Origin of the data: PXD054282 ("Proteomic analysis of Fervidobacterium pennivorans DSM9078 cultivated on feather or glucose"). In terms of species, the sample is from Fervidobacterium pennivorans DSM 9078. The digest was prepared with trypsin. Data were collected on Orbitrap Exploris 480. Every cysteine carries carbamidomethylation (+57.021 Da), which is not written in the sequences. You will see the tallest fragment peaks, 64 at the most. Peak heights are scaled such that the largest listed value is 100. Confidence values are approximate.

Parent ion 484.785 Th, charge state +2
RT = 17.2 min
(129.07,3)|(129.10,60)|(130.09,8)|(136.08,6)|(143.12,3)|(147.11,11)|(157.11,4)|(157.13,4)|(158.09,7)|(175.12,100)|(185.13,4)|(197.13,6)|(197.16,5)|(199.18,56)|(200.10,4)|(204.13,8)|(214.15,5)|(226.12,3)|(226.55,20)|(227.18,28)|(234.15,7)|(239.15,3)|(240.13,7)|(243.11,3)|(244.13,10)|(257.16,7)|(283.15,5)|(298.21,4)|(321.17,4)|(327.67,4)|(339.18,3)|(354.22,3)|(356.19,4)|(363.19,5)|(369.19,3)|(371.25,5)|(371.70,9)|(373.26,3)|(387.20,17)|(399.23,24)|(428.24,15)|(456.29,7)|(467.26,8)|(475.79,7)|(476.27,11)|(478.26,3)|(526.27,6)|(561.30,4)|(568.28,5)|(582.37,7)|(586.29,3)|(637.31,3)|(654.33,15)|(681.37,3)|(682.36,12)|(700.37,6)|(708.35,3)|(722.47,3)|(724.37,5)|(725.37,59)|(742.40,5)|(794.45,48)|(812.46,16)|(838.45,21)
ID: LLAQRPDR
Match confidence: almost certain
Share of listed intensity explained: 59%
Cleavages seen: 5 of 7
Protein: Response regulator with CheY-like receiver domain and winged-helix DNA-binding domain (Ferpe_1799, H9UEA9)
Protein's organism: Fervidobacterium pennivorans
Neutral mass: 967.555 Da
Order taken from the database: Q4-R5, P6-D7
Assigned peaks: 157.11 [y1-H2O] | 157.13 [LA-CO internal] | 158.09 [y1-NH3] | 175.12 [y1] | 185.13 [LA internal] | 199.18 [a2] | 200.10 [AQ internal] | 227.18 [b2] | 298.21 [b3] | 327.67 [y5-NH3++] | 363.19 [y6-NH3++] | 369.19 [y3-H2O] | 371.70 [y6++] | 387.20 [y3] | 428.24 [y7++] | 475.79 [precursor-H2O++] | 476.27 [precursor-NH3++] | 526.27 [y4-NH3] | 582.37 [b5] | 654.33 [y5-NH3] | 725.37 [y6-NH3] | 742.40 [y6] | 794.45 [b7] | 838.45 [y7-NH3]